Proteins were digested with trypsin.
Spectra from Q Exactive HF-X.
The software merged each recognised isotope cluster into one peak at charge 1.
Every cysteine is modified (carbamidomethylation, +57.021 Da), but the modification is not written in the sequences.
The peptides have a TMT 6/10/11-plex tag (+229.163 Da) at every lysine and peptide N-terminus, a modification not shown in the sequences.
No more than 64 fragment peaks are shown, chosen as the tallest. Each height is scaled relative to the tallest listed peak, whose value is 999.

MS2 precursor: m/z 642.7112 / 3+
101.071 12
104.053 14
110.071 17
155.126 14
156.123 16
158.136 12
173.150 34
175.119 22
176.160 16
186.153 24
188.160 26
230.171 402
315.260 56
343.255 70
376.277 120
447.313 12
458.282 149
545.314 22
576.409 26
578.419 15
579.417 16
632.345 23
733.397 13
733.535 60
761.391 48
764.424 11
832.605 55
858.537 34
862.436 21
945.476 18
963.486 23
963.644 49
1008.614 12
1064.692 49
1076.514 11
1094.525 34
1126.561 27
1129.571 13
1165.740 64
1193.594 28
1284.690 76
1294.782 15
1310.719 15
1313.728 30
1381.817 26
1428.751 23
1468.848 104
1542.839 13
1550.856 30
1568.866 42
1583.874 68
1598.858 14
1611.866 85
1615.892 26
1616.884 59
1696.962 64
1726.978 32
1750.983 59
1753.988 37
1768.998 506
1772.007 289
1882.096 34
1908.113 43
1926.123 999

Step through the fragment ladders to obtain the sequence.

The precursor sits at m/z 642.7112 with charge 3+, so the neutral mass is 1925.112 Da.

y series (read from the C-terminus; start 19.018, water plus a proton):
y1 376.277: +357.259 = K(+229.16)
y2 733.535: +357.258 = K(+229.16)
y3 832.605: +99.070 = V
y4 963.644: +131.039 = M
y5 1064.692: +101.048 = T
y6 1165.740: +101.048 = T
y7 1294.782: +129.042 = E
y8 1381.817: +87.035 = S
y9 1468.848: +87.031 = S
y10 1583.874: +115.026 = D
Interval from the last y ion to the full peptide (MH+): 342.25 = L/I with the terminal +229.16

The b ions, taken from the N-terminus, build up from a proton (1.007):
b1 343.255: +342.248 = L/I with the terminal +229.16
b2 458.282: +115.027 = D
b3 545.314: +87.032 = S
b4 632.345: +87.031 = S
b5 761.391: +129.046 = E
b6 862.436: +101.045 = T
b7 963.486: +101.050 = T
b8 1094.525: +131.039 = M
b9 1193.594: +99.069 = V
b10 1550.856: +357.262 = K(+229.16)
What remains between the final b ion and the whole peptide (MH+, less water)? 357.25 = K(+229.16)

The peptide assignment is LDSSETTMVKK, for which the calculated mass is 1925.111 Da. The mass differences alone cannot distinguish L from I.

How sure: confident, 99%
Assignments:
imm(M) 104.053
cleaved tag 230.171
a1 315.260
b1 343.255
y1 376.277
b2 458.282
b3 545.314
b4 632.345
a5 733.397
y2 733.535
b5 761.391
y3 832.605
b6 862.436
b7-H2O 945.476
b7 963.486
y4 963.644
y5 1064.692
b8-H2O 1076.514
b8 1094.525
y6 1165.740
b9 1193.594
y7 1294.782
y8 1381.817
y9 1468.848
b10 1550.856
y10 1583.874
parent 1926.123